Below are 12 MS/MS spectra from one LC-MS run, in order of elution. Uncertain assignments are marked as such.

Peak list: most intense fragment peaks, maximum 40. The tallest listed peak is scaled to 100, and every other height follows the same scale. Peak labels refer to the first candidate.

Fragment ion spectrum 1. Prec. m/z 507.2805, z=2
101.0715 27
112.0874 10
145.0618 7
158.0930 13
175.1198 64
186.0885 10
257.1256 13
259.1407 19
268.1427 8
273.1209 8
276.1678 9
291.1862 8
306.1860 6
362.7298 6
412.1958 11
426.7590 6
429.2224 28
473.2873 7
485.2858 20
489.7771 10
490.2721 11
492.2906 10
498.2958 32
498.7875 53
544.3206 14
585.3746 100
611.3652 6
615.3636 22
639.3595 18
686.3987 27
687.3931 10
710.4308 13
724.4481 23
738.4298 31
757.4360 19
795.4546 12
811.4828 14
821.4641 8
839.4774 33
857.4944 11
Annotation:
a2+: 101.0715
R-NH3 immonium: 112.0874
y1-NH3+: 158.0930
y1+: 175.1198
b3+: 257.1256
y4+: 473.2873
y5+: 544.3206
y6+: 615.3636
y7+: 686.3987
y8+: 757.4360
Peptide call: AGQAAAAIQGR, probability 0.99
Protein match: ATPase associated with various cellular activities AAA 3 (DEACI_1641, A0A8S0W2T7); Residues: 271-281; Precursor neutral mass: 1012.546 Da

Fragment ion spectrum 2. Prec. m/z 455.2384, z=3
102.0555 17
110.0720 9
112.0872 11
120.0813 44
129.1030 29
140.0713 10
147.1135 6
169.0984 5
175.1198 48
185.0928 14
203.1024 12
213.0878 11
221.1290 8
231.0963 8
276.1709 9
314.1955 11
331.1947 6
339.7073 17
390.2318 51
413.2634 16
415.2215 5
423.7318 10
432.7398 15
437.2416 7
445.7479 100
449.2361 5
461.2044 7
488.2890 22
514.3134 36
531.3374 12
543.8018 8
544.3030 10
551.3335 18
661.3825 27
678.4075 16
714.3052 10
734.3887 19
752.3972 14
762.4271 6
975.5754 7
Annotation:
H immonium: 110.0720
y1-H2O+: 129.1030
y1+: 147.1135
y5++: 276.1709
p-H2O+++: 449.2361
y5+: 551.3335
b6+: 714.3052
Peptide call: MIHQM(+15.99)GVPAHVK, probability 0.80; or M(+15.99)IHQMGVPAHVK, probability 0.10
The peaks do not settle the modification site.
Protein match: Stage 0 sporulation protein A homolog (DEACI_2527, A0A8S0Y3I4); Residues: 167-178; Precursor neutral mass: 1362.693 Da

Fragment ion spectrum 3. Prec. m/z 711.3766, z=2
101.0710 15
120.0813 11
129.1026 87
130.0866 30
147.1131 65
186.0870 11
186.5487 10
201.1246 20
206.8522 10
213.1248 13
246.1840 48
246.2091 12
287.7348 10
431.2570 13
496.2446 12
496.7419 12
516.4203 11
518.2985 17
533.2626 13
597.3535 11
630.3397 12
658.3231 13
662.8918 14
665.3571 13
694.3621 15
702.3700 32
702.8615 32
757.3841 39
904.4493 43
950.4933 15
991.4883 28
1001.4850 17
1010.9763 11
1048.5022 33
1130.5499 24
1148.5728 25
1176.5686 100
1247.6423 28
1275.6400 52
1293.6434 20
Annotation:
Q immonium: 101.0710
F immonium: 120.0813
y1-H2O+: 129.1026
y1-NH3+: 130.0866
y1+: 147.1131
int. GQ: 186.0870
y2+: 246.1840
y4+: 431.2570
b9++: 496.2446
b9++ isotope: 496.7419
y5+: 518.2985
b6+: 658.3231
y6+: 665.3571
p-H2O++: 702.3700
p-NH3++: 702.8615
b7+: 757.3841
b8+: 904.4493
y9+: 950.4933
b9+: 991.4883
b10+: 1048.5022
a11+: 1148.5728
b11+: 1176.5686
a12+: 1247.6423
b12+: 1275.6400
Peptide call: SVERGEVFSGQVK, probability 0.99
Protein match: RNA polymerase sigma factor 54 interaction domain protein (DEACI_0291, A0A8S0W9Y9); Residues: 210-222; Precursor neutral mass: 1420.739 Da

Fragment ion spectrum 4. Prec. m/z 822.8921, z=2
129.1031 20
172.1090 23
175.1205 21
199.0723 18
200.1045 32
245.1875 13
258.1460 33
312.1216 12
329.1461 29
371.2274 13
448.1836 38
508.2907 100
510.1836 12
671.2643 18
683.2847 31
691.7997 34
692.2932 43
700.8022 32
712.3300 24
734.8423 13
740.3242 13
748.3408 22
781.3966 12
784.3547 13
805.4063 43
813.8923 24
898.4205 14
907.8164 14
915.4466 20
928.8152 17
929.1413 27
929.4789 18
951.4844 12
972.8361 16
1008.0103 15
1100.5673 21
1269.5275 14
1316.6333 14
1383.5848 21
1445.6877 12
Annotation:
a2+: 172.1090
b2+: 200.1045
y2+: 245.1875
b3-NH3+: 312.1216
b3+: 329.1461
int. PESENN: 671.2643
b13-H2O++: 691.7997
b13-NH3++: 692.2932
b13++: 700.8022
b7-H2O+: 712.3300
b14-H2O++: 748.3408
p-H2O++: 813.8923
y8-NH3+: 898.4205
y8+: 915.4466
y10+: 1100.5673
b12-NH3+: 1269.5275
y12+: 1316.6333
b13-NH3+: 1383.5848
y13+: 1445.6877
Peptide call: QAESEGKPESENNLI, probability 0.90
Protein match: DNA repair protein RecN (DEACI_2525, A0A8S0XY97); Residues: 557-571; Precursor neutral mass: 1643.770 Da

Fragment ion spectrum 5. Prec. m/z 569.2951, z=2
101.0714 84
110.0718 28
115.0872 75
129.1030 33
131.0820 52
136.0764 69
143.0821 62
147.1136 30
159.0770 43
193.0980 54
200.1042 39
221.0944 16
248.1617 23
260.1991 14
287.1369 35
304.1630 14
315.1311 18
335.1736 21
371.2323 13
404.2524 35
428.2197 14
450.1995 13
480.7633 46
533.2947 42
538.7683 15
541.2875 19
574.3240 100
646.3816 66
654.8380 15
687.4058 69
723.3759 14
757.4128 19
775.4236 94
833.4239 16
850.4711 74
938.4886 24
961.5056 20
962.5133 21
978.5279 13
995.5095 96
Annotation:
a2+: 115.0872
y1-H2O+: 129.1030
Y immonium: 136.0764
b2+: 143.0821
y1+: 147.1136
int. GY-CO: 193.0980
b3+: 200.1042
int. GY: 221.0944
y2+: 248.1617
y4+: 404.2524
y5+: 533.2947
y6+: 646.3816
y7-H2O+: 757.4128
y7+: 775.4236
y8+: 938.4886
y9+: 995.5095
Peptide call: AAGYEIEGVTK, probability 0.99
Protein match: Bifunctional ligase/repressor BirA (birA, A0A8S0VVP7); Residues: 43-53; Precursor neutral mass: 1136.576 Da
Apparently also in the isolation window: SAQYLGEQLK [z=2] - b2+ 159.0770, y2+ 260.1991, b3+ 287.1369, b4+ 450.1995, y5+ 574.3240, y6+ 687.4058, y7+ 850.4711, y8+ 978.5279

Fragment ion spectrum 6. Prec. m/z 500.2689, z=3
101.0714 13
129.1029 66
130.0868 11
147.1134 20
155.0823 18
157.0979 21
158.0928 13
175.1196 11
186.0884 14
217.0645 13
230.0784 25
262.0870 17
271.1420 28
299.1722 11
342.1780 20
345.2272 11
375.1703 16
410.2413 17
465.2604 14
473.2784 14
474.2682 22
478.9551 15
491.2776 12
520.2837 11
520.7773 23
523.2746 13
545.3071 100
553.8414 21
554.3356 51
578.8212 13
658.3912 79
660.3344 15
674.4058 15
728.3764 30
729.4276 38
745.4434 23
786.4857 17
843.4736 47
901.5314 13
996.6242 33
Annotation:
Q immonium: 101.0714
y1-NH3+: 158.0928
y1+: 175.1196
b2+: 230.0784
y9++: 465.2604
y10-NH3++: 520.7773
y5+: 523.2746
y11++: 578.8212
y6+: 660.3344
Peptide call: DNLVQGLVHGGHPR, probability 0.90
Protein match: Sporulation stage V, protein R (DEACI_1902, A0A8S0W329); Residues: 365-378; Precursor neutral mass: 1497.785 Da
Apparently also in the isolation window: GVNALAEAVR [z=2] - b2+ 157.0979, b3+ 271.1420, b4+ 342.1780, y3+ 345.2272, y4+ 474.2682, y5+ 545.3071, y6+ 658.3912, y7+ 729.4276, y8+ 843.4736

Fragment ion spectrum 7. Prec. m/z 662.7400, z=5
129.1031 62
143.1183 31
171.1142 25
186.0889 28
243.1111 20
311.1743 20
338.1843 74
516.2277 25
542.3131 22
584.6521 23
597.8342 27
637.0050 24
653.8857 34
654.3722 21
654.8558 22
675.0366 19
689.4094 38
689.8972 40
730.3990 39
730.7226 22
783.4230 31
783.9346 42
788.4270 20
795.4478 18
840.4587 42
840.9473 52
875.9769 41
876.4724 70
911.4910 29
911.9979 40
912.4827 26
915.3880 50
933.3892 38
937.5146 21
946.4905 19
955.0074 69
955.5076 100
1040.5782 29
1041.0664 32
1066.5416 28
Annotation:
a2+: 171.1142
int. GQG: 243.1111
y2+: 338.1843
y18+++: 637.0050
y11++: 653.8857
y12++: 689.4094
y14++: 783.4230
y15++: 840.4587
y16++: 875.9769
y16++ isotope: 876.4724
y17++: 911.4910
y17++ isotope: 911.9979
b10-H2O+: 915.3880
b10+: 933.3892
y7+: 937.5146
y18-NH3++: 946.4905
y18++: 955.0074
y18++ isotope: 955.5076
Peptide call: TPGVDMSTGSLGQGLSAANGMALAGKLDKKDYR, probability 0.90
Protein match: 1-deoxy-D-xylulose-5-phosphate synthase (DEACI_0331, A0A8S0WKY8); Residues: 109-141; Precursor neutral mass: 3308.664 Da

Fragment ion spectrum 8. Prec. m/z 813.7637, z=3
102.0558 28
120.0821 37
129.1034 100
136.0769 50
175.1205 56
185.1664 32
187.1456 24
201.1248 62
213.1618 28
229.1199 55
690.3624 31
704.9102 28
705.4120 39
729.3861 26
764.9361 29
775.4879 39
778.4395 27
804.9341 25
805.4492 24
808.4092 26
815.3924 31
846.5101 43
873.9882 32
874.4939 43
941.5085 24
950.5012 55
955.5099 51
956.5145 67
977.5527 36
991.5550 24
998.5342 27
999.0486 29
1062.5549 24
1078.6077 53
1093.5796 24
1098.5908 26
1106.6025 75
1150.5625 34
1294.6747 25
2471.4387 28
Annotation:
E immonium: 102.0558
Y immonium: 136.0769
y1+: 175.1205
a2+: 201.1248
b2+: 229.1199
y7+: 729.3861
y9+: 956.5145
y18++: 998.5342
y20++: 1062.5549
y10+: 1093.5796
Peptide call: VESGASYANILLQHNLGALSEPR, probability 0.90
Protein match: 16S rRNA (cytosine(967)-C(5))-methyltransferase (DEACI_0832, A0A8S0W9P4); Residues: 16-38; Precursor neutral mass: 2438.269 Da

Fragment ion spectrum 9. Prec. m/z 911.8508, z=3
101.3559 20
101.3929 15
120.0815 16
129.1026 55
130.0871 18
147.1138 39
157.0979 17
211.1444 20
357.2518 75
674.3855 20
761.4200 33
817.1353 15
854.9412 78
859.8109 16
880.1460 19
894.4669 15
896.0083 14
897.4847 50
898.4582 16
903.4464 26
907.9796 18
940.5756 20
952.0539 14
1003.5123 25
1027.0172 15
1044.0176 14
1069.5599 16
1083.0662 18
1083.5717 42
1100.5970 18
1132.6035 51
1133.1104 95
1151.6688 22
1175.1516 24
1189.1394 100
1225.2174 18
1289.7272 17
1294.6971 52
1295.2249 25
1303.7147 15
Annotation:
F immonium: 120.0815
a2+: 129.1026
y1-NH3+: 130.0871
y1+: 147.1138
b2+: 157.0979
int. IP: 211.1444
y3+: 357.2518
b16++: 897.4847
y8+: 940.5756
y16++: 952.0539
b19++: 1083.0662
b19++ isotope: 1083.5717
b20++: 1132.6035
b20++ isotope: 1133.1104
b21++: 1189.1394
Peptide call: GVEFGEIVIPPRRVEDEELVLPLK, probability 0.90
Protein match: PSP1 C-terminal domain protein (DEACI_0501, A0A8S0XUY7); Residues: 38-61; Precursor neutral mass: 2732.531 Da

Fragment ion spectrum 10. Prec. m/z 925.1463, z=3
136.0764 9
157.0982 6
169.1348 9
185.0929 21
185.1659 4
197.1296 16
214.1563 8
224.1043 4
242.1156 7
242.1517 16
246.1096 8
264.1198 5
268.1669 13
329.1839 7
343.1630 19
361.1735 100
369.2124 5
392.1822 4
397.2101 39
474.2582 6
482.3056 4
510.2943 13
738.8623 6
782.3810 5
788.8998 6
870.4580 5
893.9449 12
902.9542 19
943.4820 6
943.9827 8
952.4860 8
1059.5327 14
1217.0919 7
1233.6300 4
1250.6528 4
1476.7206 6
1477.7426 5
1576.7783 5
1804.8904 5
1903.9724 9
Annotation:
Y immonium: 136.0764
int. SP-CO: 157.0982
int. VP-CO: 169.1348
int. SP: 185.0929
int. VP: 197.1296
a2+: 214.1563
int. PSG-H2O: 224.1043
int. PSG: 242.1156
b2+: 242.1517
y3-H2O+: 246.1096
y3+: 264.1198
int. PVA: 268.1669
b3+: 329.1839
y4-H2O+: 343.1630
y4+: 361.1735
int. YID: 392.1822
int. PVAE: 397.2101
y5+: 474.2582
int. PVAEI: 510.2943
b14++: 788.8998
y9+: 870.4580
b16-H2O++: 893.9449
b16++: 902.9542
b17-H2O++: 943.4820
b17-NH3++: 943.9827
b17++: 952.4860
b12-NH3+: 1233.6300
b12+: 1250.6528
b14+: 1576.7783
b16+: 1804.8904
b17+: 1903.9724
Peptide call: QLSPDAGTRPNIYYIDVPVAEIPSGT, probability 0.90
Protein match: 4Fe-4S ferredoxin-type, iron-sulphur binding domain protein (DEACI_1012, A0A8S0W772); Residues: 166-191; Precursor neutral mass: 2772.417 Da

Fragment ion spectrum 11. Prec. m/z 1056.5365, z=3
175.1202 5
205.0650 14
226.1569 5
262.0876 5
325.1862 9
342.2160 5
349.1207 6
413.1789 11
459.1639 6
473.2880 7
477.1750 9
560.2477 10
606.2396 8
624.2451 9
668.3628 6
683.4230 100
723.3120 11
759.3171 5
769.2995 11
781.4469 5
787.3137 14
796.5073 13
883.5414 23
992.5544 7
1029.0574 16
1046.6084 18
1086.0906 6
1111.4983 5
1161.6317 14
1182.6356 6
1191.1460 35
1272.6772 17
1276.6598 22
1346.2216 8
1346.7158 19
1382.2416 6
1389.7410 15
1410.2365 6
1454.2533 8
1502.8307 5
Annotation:
y1+: 175.1202
b2+: 205.0650
int. PK: 226.1569
b3+: 262.0876
int. PLN: 325.1862
y6++: 342.2160
b4+: 349.1207
b6-CH4SO+: 413.1789
b6-H2O+: 459.1639
y4+: 473.2880
b6+: 477.1750
b7-CH4SO+: 560.2477
b7-H2O+: 606.2396
b7+: 624.2451
int. PKVDDI: 668.3628
y6+: 683.4230
b8-CH4SO+: 723.3120
a8+: 759.3171
b8-H2O+: 769.2995
b8+: 787.3137
y7+: 796.5073
y8+: 883.5414
y18++: 1029.0574
y9+: 1046.6084
y19++: 1086.0906
b11+: 1111.4983
y10+: 1161.6317
y21-NH3++: 1182.6356
y21++: 1191.1460
y22++: 1272.6772
y11+: 1276.6598
y23++: 1346.2216
y23++ isotope: 1346.7158
y12+: 1389.7410
y25++: 1410.2365
y13+: 1502.8307
Peptide call: M(+15.99)GGSGAFYPLNPKVDDILDDYSIPLGQIR, probability 0.99
Protein match: Carbon monoxide dehydrogenase accessory protein CooC (DEACI_1306, A0A8S0X5P8); Residues: 70-98; Precursor neutral mass: 3166.588 Da

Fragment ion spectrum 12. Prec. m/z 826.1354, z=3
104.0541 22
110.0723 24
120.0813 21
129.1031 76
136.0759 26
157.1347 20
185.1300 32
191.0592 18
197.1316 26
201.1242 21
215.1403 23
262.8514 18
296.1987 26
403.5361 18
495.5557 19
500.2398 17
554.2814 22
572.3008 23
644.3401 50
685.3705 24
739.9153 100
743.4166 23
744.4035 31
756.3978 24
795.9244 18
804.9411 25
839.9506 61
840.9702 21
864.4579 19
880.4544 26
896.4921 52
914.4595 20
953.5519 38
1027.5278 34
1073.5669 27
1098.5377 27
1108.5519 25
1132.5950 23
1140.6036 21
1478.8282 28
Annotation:
H immonium: 110.0723
F immonium: 120.0813
int. IA-CO: 157.1347
int. IA: 185.1300
b2-H2O+: 197.1316
int. TV: 201.1242
b2+: 215.1403
b3-H2O+: 296.1987
b5-H2O+: 554.2814
b5+: 572.3008
y6+: 644.3401
b6+: 685.3705
y13++: 739.9153
y7+: 743.4166
y14-NH3++: 795.9244
y15++: 839.9506
y8+: 880.4544
y16++: 896.4921
y9+: 1027.5278
y19-NH3++: 1073.5669
y10+: 1140.6036
y13+: 1478.8282
Peptide call: LTVEEIIAEPLQIFHVGSPVER, probability 0.90
Protein match: ABC transporter (DEACI_1386, A0A8S0W2V7); Residues: 140-161; Precursor neutral mass: 2475.384 Da

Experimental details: The sample material stems from Acididesulfobacillus acetoxydans. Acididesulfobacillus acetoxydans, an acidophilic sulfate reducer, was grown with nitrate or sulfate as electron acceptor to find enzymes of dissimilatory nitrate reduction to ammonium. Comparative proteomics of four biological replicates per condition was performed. Experimental condition: strain: DSM 29876; material: cells; medium: anoxic basal medium with glycerol and yeast extract; time: mid-exponential phase; treatment: nitrate as electron acceptor (20 mM nitrate). Enzymatic digestion was performed using trypsin. Recorded with HCD fragmentation (instrument: Orbitrap Exploris 480).